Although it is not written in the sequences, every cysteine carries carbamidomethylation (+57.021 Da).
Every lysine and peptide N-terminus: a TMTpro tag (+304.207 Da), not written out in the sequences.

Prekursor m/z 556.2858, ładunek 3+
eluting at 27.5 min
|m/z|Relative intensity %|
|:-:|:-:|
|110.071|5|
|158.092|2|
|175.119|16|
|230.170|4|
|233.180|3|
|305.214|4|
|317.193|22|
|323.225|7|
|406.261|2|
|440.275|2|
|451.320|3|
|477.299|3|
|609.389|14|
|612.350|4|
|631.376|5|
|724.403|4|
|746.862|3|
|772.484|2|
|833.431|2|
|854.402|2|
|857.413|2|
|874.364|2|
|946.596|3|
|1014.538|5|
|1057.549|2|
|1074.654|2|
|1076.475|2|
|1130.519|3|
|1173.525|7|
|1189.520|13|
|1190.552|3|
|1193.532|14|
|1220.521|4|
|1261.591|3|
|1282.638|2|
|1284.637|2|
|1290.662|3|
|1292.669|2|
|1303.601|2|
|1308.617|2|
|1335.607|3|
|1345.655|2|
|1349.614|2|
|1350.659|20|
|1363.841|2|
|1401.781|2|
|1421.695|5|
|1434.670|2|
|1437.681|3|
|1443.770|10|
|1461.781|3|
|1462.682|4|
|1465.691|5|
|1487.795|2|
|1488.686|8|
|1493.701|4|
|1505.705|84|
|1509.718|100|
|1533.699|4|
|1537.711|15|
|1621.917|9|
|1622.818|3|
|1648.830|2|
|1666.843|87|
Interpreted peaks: 158.092 y1-NH3; 175.119 y1; 305.214 whole tag; 317.193 y3; 406.261 b1; 477.299 b2; 631.376 b4; 1076.475 y12-NH3; 1173.525 y13-NH3; 1190.552 y13; 1261.591 y14; 1350.659 b12; 1421.695 b13; 1666.843 precursor
Call: TAPGPGTAQAGDAAR with a sodium ion in place of a proton (+21.982 Da); the site is not settled
Probability: 0.40
Competing matches: other (0.60)
Observed mass: 1665.836 Da

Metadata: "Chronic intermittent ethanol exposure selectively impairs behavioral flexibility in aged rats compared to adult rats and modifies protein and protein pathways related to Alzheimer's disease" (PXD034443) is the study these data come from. The sample under study is from Rattus norvegicus. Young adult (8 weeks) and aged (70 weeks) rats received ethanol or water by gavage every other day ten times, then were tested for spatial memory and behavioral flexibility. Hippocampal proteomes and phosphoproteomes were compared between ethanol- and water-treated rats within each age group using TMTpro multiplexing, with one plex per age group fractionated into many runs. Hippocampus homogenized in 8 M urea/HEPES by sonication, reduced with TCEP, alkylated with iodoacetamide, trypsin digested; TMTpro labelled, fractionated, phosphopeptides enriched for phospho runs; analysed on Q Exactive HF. Sample conditions: material: hippocampus; time: aged (70 weeks old at start); tmt mix: ethanol gavage and water gavage rats; fraction: 15. The protease here was trypsin. Instrument = Q Exactive HF.